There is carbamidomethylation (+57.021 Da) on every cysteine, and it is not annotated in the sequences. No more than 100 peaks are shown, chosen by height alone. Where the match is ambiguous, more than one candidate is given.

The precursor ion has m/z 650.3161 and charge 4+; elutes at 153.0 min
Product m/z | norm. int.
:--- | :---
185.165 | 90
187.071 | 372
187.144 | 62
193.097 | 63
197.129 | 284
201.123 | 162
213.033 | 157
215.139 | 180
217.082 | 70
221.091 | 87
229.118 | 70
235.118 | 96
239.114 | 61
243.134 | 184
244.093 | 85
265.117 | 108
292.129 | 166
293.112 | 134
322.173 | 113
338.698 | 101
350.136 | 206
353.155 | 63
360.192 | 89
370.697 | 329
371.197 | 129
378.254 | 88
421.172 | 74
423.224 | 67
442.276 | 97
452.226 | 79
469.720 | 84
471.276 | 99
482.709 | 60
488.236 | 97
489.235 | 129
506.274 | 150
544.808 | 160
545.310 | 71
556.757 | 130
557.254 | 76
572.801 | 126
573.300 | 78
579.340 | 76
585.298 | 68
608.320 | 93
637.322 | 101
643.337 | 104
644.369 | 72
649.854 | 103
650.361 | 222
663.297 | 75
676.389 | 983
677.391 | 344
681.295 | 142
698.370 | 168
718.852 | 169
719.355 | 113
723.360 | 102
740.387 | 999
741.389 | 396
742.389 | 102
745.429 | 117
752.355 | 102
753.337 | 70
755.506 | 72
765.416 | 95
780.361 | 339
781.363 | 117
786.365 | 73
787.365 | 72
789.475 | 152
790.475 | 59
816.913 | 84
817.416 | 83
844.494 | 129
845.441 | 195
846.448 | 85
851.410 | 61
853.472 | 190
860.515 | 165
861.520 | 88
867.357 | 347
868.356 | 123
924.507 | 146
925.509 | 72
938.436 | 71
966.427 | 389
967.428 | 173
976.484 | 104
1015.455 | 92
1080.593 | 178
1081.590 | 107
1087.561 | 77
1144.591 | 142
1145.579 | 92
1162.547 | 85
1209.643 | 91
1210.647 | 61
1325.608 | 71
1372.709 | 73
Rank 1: DAGDGVTHNVPVYEGYALPHAIM[Oxidation]R
How sure: confident
Calculated monoisotopic mass: 2597.2333 Da; Precursor error: +0.8 ppm; Intensity explained: 61%; Backbone bonds with an ion: 13 of 23; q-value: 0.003; Precursor neutral mass: 2597.235 Da; Termini: one end was not made by the enzyme; Residues whose order the peaks leave open: D1-A2, D4-N9, P11-V12, A21-R24
Identified fragments:
mz,ion
187.071,b2
244.093,b3
292.129,int GYA
322.173,y5(2+)
338.698,y6-CH4SO(2+)
350.136,int YEG
353.155,int THN
360.192,int PVY
370.697,y6(2+)
371.197,y6(2+)+i
421.172,int EGYA
442.276,y4-CH4SO
452.226,int VTHN
489.235,int PVYE
506.274,y4
572.801,y10(2+)
573.300,y10(2+)+i
637.322,y11(2+)
643.337,y5
676.389,y6-CH4SO
677.391,y6-CH4SO+i
718.852,y12(2+)
719.355,y12(2+)+i
723.360,y6-NH3
740.387,y6
741.389,y6+i
742.389,y6+2i
789.475,y7-CH4SO
790.475,y7-CH4SO+i
816.913,y14(2+)
817.416,y14(2+)+i
853.472,y7
860.515,y8-CH4SO
861.520,y8-CH4SO+i
867.357,b9
868.356,b9+i
924.507,y8
925.509,y8+i
938.436,a10
966.427,b10
967.428,b10+i
1080.593,y10-CH4SO
1081.590,y10-CH4SO+i
1087.561,y9
1144.591,y10
1162.547,b12
1209.643,y11-CH4SO
1210.647,y11-CH4SO+i
1325.608,b13

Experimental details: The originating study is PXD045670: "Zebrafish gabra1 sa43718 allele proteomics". The analysed material came from Danio rerio. Recorded for this sample: material: whole brain homogenate. Protein cleavage by trypsin. The mass spectrometer was Q Exactive.